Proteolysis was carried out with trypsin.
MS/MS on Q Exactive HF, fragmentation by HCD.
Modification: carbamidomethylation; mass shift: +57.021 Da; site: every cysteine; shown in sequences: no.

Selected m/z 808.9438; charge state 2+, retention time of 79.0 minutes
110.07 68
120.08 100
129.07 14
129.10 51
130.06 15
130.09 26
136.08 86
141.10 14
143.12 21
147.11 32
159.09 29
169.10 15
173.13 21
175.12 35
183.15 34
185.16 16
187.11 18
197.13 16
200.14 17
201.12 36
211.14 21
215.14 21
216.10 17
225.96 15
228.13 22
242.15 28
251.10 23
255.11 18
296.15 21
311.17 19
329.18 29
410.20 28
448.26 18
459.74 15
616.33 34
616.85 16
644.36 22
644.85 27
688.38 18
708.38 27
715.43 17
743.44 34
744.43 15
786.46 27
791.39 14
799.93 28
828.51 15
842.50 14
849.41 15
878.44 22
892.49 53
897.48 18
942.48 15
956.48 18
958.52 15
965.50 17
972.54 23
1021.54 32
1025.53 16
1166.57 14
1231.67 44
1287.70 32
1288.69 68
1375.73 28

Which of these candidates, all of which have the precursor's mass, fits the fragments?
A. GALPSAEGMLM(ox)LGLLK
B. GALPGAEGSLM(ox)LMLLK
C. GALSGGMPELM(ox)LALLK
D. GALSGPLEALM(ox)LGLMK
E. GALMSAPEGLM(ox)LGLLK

(D)
A count of matched b and y ions gives 5 for A, 5 for B, 9 for C, 13 for D and 5 for E.

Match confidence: 0.98
Annotation: b2 at 129.07, y1-H2O at 129.10, y1-NH3 at 130.09, y1 at 147.11, b3 at 242.15, b4-H2O at 311.17, b4 at 329.18, y4 at 448.26, y12++ at 644.85, y13++ at 688.38, y6 at 708.38, precursor-H2O++ at 799.93, y8 at 892.49, y9 at 1021.54, y11 at 1231.67, y12 at 1288.69, y13 at 1375.73